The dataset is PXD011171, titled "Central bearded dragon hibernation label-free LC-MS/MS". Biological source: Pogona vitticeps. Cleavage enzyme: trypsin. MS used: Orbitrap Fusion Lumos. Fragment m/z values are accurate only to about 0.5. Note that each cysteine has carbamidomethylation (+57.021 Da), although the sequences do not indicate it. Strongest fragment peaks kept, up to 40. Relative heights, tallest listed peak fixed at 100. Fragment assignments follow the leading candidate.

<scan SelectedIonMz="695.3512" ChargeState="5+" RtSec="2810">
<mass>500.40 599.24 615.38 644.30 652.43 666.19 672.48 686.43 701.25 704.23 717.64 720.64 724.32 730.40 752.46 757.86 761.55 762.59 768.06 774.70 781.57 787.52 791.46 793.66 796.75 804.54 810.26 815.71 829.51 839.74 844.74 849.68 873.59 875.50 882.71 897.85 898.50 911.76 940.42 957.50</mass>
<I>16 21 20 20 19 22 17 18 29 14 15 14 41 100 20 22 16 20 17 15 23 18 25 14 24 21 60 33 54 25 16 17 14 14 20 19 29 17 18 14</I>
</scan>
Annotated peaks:
500.40	y4
615.38	y5
730.40	y6
829.51	y7
957.50	y8
Candidates:
#1 SSPAKTQPPPIRNLHQSNFSLSGAQVDDNNPR (prob. 90%)
PTMs: none
Molecular formula: C147H234N48O50
Calculated monoisotopic mass: 3471.7243 Da
Mass error: -1.4 ppm
Intensity explained: 21%
Bond coverage: 5 of 31
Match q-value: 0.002
Protein: Dihydropyrimidinase-related protein 1 isoform X1 (CRMP1, A0ABM5GHC8)
Species: Pogona vitticeps
Order taken from the database: S1-A24, N29-R32